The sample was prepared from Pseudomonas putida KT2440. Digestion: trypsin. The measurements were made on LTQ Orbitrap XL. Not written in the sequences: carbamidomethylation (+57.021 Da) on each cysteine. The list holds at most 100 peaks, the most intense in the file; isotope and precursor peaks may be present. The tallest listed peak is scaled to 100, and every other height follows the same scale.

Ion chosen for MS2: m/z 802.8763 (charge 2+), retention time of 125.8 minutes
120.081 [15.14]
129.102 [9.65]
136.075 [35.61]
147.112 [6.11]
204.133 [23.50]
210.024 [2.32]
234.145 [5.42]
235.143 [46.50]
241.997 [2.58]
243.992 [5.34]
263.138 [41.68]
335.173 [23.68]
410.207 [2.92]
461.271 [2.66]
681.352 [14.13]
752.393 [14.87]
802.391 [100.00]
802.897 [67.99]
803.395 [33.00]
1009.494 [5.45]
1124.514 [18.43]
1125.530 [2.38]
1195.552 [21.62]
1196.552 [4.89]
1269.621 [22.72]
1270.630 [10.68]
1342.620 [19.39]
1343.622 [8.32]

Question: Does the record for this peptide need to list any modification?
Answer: No, there is none to report.

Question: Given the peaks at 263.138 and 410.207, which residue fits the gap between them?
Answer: The two peaks differ by 147.069; this matches phenylalanine (F), residue mass 147.068.

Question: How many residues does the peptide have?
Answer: 14 amino acid residues.

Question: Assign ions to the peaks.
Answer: a2 (235.14) | b2 (263.14) | Y immonium (136.08) | y11 (1195.55) | y12 (1342.62) | y10 (1124.51) | F immonium (120.08) | y7 (752.39) | y6 (681.35) | y1-H2O (129.10) | y12 M+1 (1343.62) | y1 (147.11) | y9 (1009.49) | y2 (234.15) | y11 M+1 (1196.55) | b3 (410.21) | y4 (461.27)

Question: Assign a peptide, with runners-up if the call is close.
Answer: VYFADEQAGYNLSK
P(correct): 0.90

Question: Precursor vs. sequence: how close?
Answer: m/z (calc) = 802.8832; error = -8.6 ppm.

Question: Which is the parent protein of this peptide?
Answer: Uncharacterized protein (PP_5463, A0A140FW12), residues 144 to 157.

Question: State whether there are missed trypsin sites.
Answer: Missed sites: 0.

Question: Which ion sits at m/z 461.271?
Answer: The annotation at m/z 461.271 is y4, which stands for the last 4 residues (NLSK), charge 1+.